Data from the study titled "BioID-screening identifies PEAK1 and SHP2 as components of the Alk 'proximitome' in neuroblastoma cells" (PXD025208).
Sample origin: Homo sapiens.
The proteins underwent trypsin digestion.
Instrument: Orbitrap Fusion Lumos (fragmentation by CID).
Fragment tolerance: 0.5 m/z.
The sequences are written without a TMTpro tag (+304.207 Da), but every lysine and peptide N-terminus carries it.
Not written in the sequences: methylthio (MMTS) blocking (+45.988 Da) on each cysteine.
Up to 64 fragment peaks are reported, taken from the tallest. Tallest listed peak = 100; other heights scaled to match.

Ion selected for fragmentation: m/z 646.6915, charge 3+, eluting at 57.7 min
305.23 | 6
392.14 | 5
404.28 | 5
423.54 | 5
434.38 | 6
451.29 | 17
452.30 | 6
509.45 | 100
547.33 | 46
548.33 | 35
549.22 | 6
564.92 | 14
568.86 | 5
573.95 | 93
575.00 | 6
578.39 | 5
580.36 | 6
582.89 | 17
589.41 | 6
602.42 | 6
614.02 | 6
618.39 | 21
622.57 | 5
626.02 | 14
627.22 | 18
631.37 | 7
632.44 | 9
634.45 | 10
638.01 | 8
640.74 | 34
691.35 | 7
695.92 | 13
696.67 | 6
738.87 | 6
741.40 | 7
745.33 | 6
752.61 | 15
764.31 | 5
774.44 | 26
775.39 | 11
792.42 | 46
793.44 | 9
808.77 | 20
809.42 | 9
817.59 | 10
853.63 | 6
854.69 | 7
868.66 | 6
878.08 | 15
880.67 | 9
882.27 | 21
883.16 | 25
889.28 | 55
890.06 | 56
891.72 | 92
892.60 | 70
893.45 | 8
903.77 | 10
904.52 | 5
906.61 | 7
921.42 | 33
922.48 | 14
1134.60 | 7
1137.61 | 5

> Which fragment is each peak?
b(1) 392.14
y(8)^2 509.45
y(9)-H2O^2 564.92
y(9)^2 573.95
b(3) 578.39
b(8)^2 582.89
precursor-H2O^3 640.74
b(10)^2 695.92
b(11)^2 752.61
b(5) 792.42
b(5) iso1 793.44
b(12)^2 808.77
b(13)^2 882.27
b(6) 921.42
b(6) iso1 922.48

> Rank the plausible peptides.
SVSVDESRPELIFR, firm

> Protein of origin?
Autophagy-related protein 2 homolog B (ATG2B, Q96BY7), residues 495 to 508.

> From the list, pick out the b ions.
b1, b3, b5, b6, b8, b10, b11, b12 and b13.

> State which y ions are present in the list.
y8 and y9.